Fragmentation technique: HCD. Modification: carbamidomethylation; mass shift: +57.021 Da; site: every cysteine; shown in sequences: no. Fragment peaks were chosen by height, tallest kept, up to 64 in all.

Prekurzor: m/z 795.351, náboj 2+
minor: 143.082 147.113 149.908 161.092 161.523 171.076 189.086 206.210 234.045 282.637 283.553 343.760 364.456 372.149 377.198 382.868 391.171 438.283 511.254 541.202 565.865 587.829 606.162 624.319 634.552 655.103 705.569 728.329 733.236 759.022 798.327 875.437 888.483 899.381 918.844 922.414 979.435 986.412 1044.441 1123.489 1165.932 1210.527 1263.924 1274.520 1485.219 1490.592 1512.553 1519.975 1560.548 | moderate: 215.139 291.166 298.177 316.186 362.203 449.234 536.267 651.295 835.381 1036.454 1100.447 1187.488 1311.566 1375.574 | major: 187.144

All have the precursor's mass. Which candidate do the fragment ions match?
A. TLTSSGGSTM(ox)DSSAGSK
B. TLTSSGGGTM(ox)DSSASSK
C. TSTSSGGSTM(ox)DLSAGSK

A; TLTSSGGSTM(ox)DSSAGSK.

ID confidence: confident
Peaks accounted for:
187.144 → a2
215.139 → b2
536.267 → y6
362.203 → y4
1100.447 → y12
1187.488 → y13
651.295 → y7
1311.566 → y15-CH4SO
835.381 → y9-CH4SO
291.166 → y3
316.186 → b3
449.234 → y5
1375.574 → y15
298.177 → b3-H2O
1036.454 → y12-CH4SO
922.414 → y10-CH4SO
899.381 → y9
161.092 → int. TS-CO
1123.489 → y13-CH4SO
798.327 → y8
986.412 → y10
1210.527 → y14-CH4SO
171.076 → int. TS-H2O
1274.520 → y14
979.435 → y11-CH4SO
189.086 → int. TS
147.113 → y1